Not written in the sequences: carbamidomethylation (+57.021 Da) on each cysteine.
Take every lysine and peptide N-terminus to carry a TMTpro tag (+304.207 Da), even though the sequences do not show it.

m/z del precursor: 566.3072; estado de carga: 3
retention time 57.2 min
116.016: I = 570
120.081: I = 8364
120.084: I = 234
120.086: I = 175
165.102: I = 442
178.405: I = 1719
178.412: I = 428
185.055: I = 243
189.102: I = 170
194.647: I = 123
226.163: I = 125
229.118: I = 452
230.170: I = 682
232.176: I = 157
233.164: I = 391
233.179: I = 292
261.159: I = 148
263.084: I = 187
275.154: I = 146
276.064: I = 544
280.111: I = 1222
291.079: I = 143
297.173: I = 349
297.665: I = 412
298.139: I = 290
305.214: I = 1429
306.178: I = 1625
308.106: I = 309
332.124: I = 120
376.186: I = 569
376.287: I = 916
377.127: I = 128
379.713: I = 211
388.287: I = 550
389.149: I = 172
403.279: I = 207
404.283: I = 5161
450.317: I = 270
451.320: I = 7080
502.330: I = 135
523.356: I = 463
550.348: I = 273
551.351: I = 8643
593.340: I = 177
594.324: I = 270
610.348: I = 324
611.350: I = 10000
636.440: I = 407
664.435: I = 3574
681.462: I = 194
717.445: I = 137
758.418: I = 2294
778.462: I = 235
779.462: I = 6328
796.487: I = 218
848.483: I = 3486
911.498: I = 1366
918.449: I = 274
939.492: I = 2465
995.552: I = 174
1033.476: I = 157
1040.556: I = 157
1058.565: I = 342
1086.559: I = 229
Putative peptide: VFLDCFCK [0.99]
Calculated monoisotopic mass: 1695.8974 Da
Mass error: +1.4 ppm
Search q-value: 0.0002
Protein match: E3 ubiquitin-protein ligase UBR4 (UBR4, Q5T4S7)
Position in protein: 4657-4664
Measured neutral mass: 1695.900 Da
Order not shown by the fragments: none
Peaks accounted for:
- 120.081: F immonium
- 226.163: y1^2
- 229.118: int(LD)
- 233.164: int(FL-28)
- 261.159: int(FL)
- 276.064: int(DC)
- 280.111: int(CF-28)
- 297.665: y2-17^2
- 305.214: tag ion
- 306.178: y2^2
- 308.106: int(CF)
- 376.186: int(FLD)
- 376.287: a1
- 379.713: y3^2
- 389.149: int(LDC)
- 404.283: b1
- 451.320: y1
- 523.356: a2
- 551.351: b2
- 593.340: y2-18
- 594.324: y2-17
- 611.350: y2
- 636.440: a3
- 664.435: b3
- 758.418: y3
- 779.462: b4
- 911.498: a5
- 918.449: y4
- 939.492: b5
- 1033.476: y5
- 1058.565: a6
- 1086.559: b6

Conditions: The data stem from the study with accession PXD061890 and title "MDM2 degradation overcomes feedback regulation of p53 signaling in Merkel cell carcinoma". Sample organism: Homo sapiens. Digest: trypsin. The mass spectrometer used was Orbitrap Fusion Lumos, with HCD as the fragmentation method.